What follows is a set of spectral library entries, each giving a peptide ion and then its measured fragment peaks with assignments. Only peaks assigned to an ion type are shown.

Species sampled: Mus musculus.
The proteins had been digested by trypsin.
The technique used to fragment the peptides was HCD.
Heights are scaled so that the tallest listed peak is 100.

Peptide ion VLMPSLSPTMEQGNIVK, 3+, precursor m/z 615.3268
101.071 11 imm(Q)
102.055 10 imm(E)
104.053 51 imm(M)
129.102 42 y1-H2O+
130.086 33 y1-NH3+
147.113 52 y1+
185.165 100 a2+
213.159 91 b2+
246.181 31 y2+
280.165 29 PSL-H2O internal
285.155 14 GNI internal
298.175 19 PSL internal
316.132 9 MPS internal
359.264 9 y3+
385.207 21 PSLS internal
530.328 25 y5+
641.364 11 b6+
658.387 18 y6+
787.429 20 y7+
918.469 18 y8+
Est. probability: 0.99

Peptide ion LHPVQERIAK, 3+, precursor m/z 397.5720
110.072 46 imm(H)
129.102 100 y1-H2O+
130.087 23 y1-NH3+
147.113 27 y1+
223.156 12 a2+
251.150 23 b2+
331.234 4 y3+
470.783 6 y8++
727.412 5 y6-NH3+
744.437 16 y6+
843.506 10 y7+
Est. probability: 0.98

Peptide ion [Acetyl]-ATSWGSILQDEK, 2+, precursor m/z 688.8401
101.072 26 imm(Q)
129.103 87 y1-H2O+
130.087 54 y1-NH3+
147.113 84 y1+
159.092 100 imm(W)
173.129 36 SI-CO internal
197.092 61 b2-H2O+
201.124 31 SI internal
215.103 21 b2+
242.150 16 LQ internal
244.093 17 QD internal
258.145 44 y2-H2O+
276.156 28 y2+
284.124 53 b3-H2O+
302.135 15 b3+
357.176 21 LQD internal
391.182 24 y3+
470.204 17 b4-H2O+
502.216 17 y4-NH3+
519.241 16 y4+
632.326 29 y5+
889.464 56 y8+
Est. probability: 0.99

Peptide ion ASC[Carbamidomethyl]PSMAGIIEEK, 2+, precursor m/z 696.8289
129.102 42 y1-H2O+
130.086 19 y1-NH3+
133.043 100 imm(C(cam))
141.066 8 b2-H2O+
147.113 29 y1+
242.150 10 AGI internal
258.144 17 y2-H2O+
276.155 10 y2+
301.096 44 b3-H2O+
387.189 15 y3-H2O+
405.198 9 y3+
444.190 8 PSMAG internal
518.281 17 y4+
537.780 8 y10++
557.274 9 PSMAGI internal
688.385 13 y6+
759.423 15 y7+
890.462 11 y8+
977.494 17 y9+
1074.550 33 y10+
Est. probability: 0.99